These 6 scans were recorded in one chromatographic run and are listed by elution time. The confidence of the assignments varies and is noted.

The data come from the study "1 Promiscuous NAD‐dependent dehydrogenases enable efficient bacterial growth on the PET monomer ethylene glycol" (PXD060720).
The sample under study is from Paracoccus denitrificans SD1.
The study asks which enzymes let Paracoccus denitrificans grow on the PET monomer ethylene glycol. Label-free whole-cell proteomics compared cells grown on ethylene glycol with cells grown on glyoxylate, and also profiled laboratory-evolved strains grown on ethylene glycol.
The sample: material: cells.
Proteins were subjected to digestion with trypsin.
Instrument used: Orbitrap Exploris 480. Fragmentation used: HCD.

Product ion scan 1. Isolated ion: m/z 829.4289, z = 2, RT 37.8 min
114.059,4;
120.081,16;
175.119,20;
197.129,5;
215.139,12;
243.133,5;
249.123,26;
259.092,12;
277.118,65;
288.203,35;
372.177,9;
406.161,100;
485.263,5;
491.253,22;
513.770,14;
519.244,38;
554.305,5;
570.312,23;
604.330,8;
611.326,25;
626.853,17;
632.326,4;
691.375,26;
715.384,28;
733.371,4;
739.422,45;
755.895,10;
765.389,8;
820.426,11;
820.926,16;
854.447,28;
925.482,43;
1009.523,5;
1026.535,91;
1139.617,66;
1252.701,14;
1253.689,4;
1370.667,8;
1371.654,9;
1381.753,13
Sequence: FEEILTADKGHEIR - very high
Fragment matches:
114.059,4 unknown;
120.081,16 immonium F;
175.119,20 y1;
197.129,5 int(LT-18);
215.139,12 int(LT);
243.133,5 int(EI);
249.123,26 a2;
259.092,12 int(EE);
277.118,65 b2;
288.203,35 y2;
372.177,9 int(EEI);
406.161,100 b3;
485.263,5 int(EEIL);
491.253,22 a4;
513.770,14 y9(2+);
519.244,38 b4;
554.305,5 y4;
570.312,23 y10(2+);
604.330,8 a5;
611.326,25 y5;
626.853,17 y11(2+);
632.326,4 b5;
691.375,26 y12(2+);
715.384,28 unknown;
733.371,4 b6;
739.422,45 y6;
755.895,10 y13(2+);
765.389,8 unknown;
820.426,11 prec-18(2+);
820.926,16 prec-18(2+) M+1;
854.447,28 y7;
925.482,43 y8;
1009.523,5 unknown;
1026.535,91 y9;
1139.617,66 y10;
1252.701,14 y11;
1253.689,4 unknown;
1370.667,8 b12;
1371.654,9 unknown;
1381.753,13 y12

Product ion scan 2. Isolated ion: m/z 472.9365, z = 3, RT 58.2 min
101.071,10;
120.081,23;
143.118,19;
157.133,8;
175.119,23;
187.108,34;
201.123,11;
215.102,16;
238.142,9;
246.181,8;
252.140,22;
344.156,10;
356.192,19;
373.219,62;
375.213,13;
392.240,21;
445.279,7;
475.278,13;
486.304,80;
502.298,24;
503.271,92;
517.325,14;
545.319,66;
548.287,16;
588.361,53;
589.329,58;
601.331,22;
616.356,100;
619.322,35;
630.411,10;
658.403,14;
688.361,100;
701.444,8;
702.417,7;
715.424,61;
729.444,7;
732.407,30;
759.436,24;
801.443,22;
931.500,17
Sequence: RAFQIISDIPTR - very high
Fragment matches:
101.071,10 immonium Q;
120.081,23 immonium F;
143.118,19 unknown;
157.133,8 unknown;
175.119,23 y1;
187.108,34 unknown;
201.123,11 int(IS);
215.102,16 unknown;
238.142,9 unknown;
246.181,8 unknown;
252.140,22 b4(2+);
344.156,10 unknown;
356.192,19 y3-17;
373.219,62 y3;
375.213,13 b3;
392.240,21 unknown;
445.279,7 unknown;
475.278,13 a4;
486.304,80 y4;
502.298,24 unknown;
503.271,92 b4;
517.325,14 unknown;
545.319,66 unknown;
548.287,16 unknown;
588.361,53 a5;
589.329,58 unknown;
601.331,22 y5;
616.356,100 b5;
619.322,35 unknown;
630.411,10 unknown;
658.403,14 unknown;
688.361,100 y6;
701.444,8 a6;
702.417,7 unknown;
715.424,61 unknown;
729.444,7 b6;
732.407,30 unknown;
759.436,24 unknown;
801.443,22 y7;
931.500,17 b8
Another precursor seems to contribute: RVAFALGLSGAQVK (3+, m/z 472.95): 246.181 = y2; 445.279 = y4; 502.298 = y5; 545.319 = b5; 589.329 = y6; 658.403 = b6; 702.417 = y7; 715.424 = b7; 759.436 = y8

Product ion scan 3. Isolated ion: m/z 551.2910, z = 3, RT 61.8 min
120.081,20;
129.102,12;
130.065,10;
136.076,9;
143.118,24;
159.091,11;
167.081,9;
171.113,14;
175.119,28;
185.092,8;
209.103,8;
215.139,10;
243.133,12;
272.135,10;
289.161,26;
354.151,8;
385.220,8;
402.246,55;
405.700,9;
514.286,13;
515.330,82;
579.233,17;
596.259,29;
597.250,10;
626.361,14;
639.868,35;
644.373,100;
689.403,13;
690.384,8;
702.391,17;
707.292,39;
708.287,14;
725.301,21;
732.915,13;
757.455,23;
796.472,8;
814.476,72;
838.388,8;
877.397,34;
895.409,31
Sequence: QHRQESEELLGVAR - moderate; QHRQESELELGVAR - very low
Fragment matches for the leading candidate:
120.081,20 unknown;
129.102,12 unknown;
130.065,10 unknown;
136.076,9 unknown;
143.118,24 unknown;
159.091,11 unknown;
167.081,9 unknown;
171.113,14 unknown;
175.119,28 y1;
185.092,8 unknown;
209.103,8 unknown;
215.139,10 unknown;
243.133,12 unknown;
272.135,10 unknown;
289.161,26 unknown;
354.151,8 unknown;
385.220,8 y4-17;
402.246,55 y4;
405.700,9 unknown;
514.286,13 unknown;
515.330,82 y5;
579.233,17 unknown;
596.259,29 unknown;
597.250,10 unknown;
626.361,14 unknown;
639.868,35 unknown;
644.373,100 unknown;
689.403,13 unknown;
690.384,8 unknown;
702.391,17 unknown;
707.292,39 unknown;
708.287,14 unknown;
725.301,21 unknown;
732.915,13 unknown;
757.455,23 y7;
796.472,8 unknown;
814.476,72 unknown;
838.388,8 unknown;
877.397,34 b7-18;
895.409,31 b7

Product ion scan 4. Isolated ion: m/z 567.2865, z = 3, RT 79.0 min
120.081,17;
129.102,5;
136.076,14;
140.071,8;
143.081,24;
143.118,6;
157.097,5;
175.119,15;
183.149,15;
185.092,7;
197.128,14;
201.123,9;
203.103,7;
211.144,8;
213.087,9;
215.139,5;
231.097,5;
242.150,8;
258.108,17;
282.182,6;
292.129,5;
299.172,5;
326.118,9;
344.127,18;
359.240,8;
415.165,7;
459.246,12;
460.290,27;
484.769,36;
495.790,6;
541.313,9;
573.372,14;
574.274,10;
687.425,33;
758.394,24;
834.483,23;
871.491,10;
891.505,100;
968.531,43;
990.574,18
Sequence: ETMAADLPLAIDHFR - very high
Fragment matches:
120.081,17 immonium F;
129.102,5 unknown;
136.076,14 unknown;
140.071,8 unknown;
143.081,24 unknown;
143.118,6 unknown;
157.097,5 unknown;
175.119,15 y1;
183.149,15 unknown;
185.092,7 unknown;
197.128,14 unknown;
201.123,9 unknown;
203.103,7 a2;
211.144,8 unknown;
213.087,9 b2-18;
215.139,5 unknown;
231.097,5 b2;
242.150,8 unknown;
258.108,17 int(AAD);
282.182,6 int(PLA);
292.129,5 unknown;
299.172,5 unknown;
326.118,9 unknown;
344.127,18 b3-18;
359.240,8 unknown;
415.165,7 b4-18;
459.246,12 y3;
460.290,27 unknown;
484.769,36 y8(2+);
495.790,6 unknown;
541.313,9 y9(2+);
573.372,14 unknown;
574.274,10 y4;
687.425,33 unknown;
758.394,24 y6;
834.483,23 unknown;
871.491,10 unknown;
891.505,100 unknown;
968.531,43 y8;
990.574,18 unknown

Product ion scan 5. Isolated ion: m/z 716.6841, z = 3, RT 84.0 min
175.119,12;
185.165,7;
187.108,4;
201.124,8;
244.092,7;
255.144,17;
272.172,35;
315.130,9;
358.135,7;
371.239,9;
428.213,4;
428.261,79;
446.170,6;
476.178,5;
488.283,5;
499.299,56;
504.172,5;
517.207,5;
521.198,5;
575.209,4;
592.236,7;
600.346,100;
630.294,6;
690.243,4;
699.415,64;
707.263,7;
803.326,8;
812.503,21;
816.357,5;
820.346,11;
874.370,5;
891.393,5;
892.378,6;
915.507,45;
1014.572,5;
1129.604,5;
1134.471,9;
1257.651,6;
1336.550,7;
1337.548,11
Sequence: GANDYADIAGADVCIVTAGVPR - high
Fragment matches:
175.119,12 y1;
185.165,7 unknown;
187.108,4 unknown;
201.124,8 int(VT);
244.092,7 int(GAD);
255.144,17 y2-17;
272.172,35 y2;
315.130,9 int(AGAD);
358.135,7 b4;
371.239,9 y3;
428.213,4 unknown;
428.261,79 y4;
446.170,6 unknown;
476.178,5 unknown;
488.283,5 unknown;
499.299,56 y5;
504.172,5 b5-17;
517.207,5 unknown;
521.198,5 b5;
575.209,4 b6-17;
592.236,7 b6;
600.346,100 y6;
630.294,6 unknown;
690.243,4 b7-17;
699.415,64 y7;
707.263,7 b7;
803.326,8 b8-17;
812.503,21 y8;
816.357,5 unknown;
820.346,11 b8;
874.370,5 unknown;
891.393,5 b9;
892.378,6 unknown;
915.507,45 y9;
1014.572,5 y10;
1129.604,5 y11;
1134.471,9 b12;
1257.651,6 y13;
1336.550,7 b14;
1337.548,11 b14 M+1

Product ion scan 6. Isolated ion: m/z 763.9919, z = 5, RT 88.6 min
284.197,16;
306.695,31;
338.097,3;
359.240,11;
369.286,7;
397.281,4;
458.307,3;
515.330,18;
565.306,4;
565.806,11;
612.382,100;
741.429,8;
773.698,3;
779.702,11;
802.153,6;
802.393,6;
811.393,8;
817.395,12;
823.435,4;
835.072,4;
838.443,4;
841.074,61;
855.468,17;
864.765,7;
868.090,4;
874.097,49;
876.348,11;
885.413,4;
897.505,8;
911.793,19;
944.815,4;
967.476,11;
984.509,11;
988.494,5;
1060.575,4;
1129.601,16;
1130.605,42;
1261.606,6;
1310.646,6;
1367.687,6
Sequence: GASSHSAYDLRDPNAQVIESHTLAVLVENEPGVLAR - high
Fragment matches:
284.197,16 int(LAV);
306.695,31 y6(2+);
338.097,3 unknown;
359.240,11 y3;
369.286,7 unknown;
397.281,4 int(LAVL);
458.307,3 y4;
515.330,18 y5;
565.306,4 unknown;
565.806,11 unknown;
612.382,100 y6;
741.429,8 y7;
773.698,3 unknown;
779.702,11 b22(3+);
802.153,6 unknown;
802.393,6 unknown;
811.393,8 unknown;
817.395,12 b23(3+);
823.435,4 unknown;
835.072,4 unknown;
838.443,4 y8-17;
841.074,61 b24(3+);
855.468,17 y8;
864.765,7 unknown;
868.090,4 unknown;
874.097,49 b25(3+);
876.348,11 b9;
885.413,4 b17(2+);
897.505,8 unknown;
911.793,19 b26(3+);
944.815,4 b27(3+);
967.476,11 y9-17;
984.509,11 y9;
988.494,5 unknown;
1060.575,4 unknown;
1129.601,16 unknown;
1130.605,42 unknown;
1261.606,6 unknown;
1310.646,6 b25(2+);
1367.687,6 unknown